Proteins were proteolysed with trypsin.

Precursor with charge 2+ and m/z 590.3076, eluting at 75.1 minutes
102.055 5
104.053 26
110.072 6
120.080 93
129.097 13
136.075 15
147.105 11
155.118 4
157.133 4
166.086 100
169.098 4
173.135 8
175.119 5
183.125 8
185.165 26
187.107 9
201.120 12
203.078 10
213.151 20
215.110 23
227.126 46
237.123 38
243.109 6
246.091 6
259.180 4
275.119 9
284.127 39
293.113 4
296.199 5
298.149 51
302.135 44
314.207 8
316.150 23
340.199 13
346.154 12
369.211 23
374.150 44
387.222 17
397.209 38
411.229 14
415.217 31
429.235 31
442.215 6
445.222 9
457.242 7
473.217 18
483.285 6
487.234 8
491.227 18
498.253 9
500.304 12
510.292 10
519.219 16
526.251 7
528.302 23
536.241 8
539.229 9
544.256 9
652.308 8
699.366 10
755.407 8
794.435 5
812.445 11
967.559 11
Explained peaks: 104.053 Imm-M, 120.080 Imm-F, 166.086 y1+, 187.107 a2+, 237.123 y2+, 246.091 internal GGM, 284.127 b3-H2O+, 296.199 internal SII-H2O, 302.135 b3+, 314.207 internal SII, 316.150 internal DSI, 387.222 a4+, 397.209 b4-H2O+, 415.217 b4+, 429.235 internal DSII, 500.304 a5+, 510.292 b5-H2O+, 528.302 b5+, 539.229 y6+, 652.308 y7+, 794.435 b9-H2O+, 812.445 b9+
Top candidate: VDSIIIGGGMAF (uncertain) / VDSLIIGGGMAF (uncertain)